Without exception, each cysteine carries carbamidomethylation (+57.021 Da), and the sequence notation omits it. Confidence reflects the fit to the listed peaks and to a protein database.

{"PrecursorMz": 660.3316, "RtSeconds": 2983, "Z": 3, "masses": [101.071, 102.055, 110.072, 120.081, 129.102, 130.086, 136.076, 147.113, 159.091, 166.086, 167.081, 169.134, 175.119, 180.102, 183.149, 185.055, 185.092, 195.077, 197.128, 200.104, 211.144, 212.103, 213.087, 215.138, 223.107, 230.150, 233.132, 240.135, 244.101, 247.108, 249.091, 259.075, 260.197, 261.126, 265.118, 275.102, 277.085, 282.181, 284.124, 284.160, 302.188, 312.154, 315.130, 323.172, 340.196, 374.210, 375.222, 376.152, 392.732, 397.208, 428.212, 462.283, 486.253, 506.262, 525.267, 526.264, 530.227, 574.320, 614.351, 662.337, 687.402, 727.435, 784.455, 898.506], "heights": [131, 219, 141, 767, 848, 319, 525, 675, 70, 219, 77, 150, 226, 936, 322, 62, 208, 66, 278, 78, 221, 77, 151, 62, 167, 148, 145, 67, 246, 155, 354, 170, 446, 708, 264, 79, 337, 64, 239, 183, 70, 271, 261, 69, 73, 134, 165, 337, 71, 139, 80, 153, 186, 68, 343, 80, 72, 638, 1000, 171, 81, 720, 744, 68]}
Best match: M(ox)EVATKEEFNPIAQDIK (99%)
Elemental formula: C86H139N21O30S | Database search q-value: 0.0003 | Neutral mass: 1977.973 Da
Annotated peaks: immonium Q = 101.071, immonium E = 102.055, immonium F = 120.081, y1-H2O = 129.102, y1-NH3 = 130.086, y1 = 147.113, b2-CH4SO = 213.087, a2 = 249.091, b2-H2O = 259.075, y2 = 260.197, b2 = 277.085, int(PIA) = 282.181, b3-CH4SO = 312.154, int(AQD) = 315.130, y3 = 375.222, b3 = 376.152, y7++ = 392.732, int(IAQD) = 428.212, y4-NH3 = 486.253, int(PIAQD) = 525.267, b5-H2O = 530.227, y5 = 574.320, y6 = 687.402, y7 = 784.455, y8 = 898.506

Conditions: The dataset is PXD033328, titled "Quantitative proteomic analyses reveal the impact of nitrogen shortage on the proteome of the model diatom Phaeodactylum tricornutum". The sample was sourced from Phaeodactylum tricornutum. Conditions of this sample: strain: Pt1 CCMP2561; material: cells; time: 7 days. The enzyme used for digestion was trypsin. Instrument used: Q Exactive HF. Fragmentation used: HCD.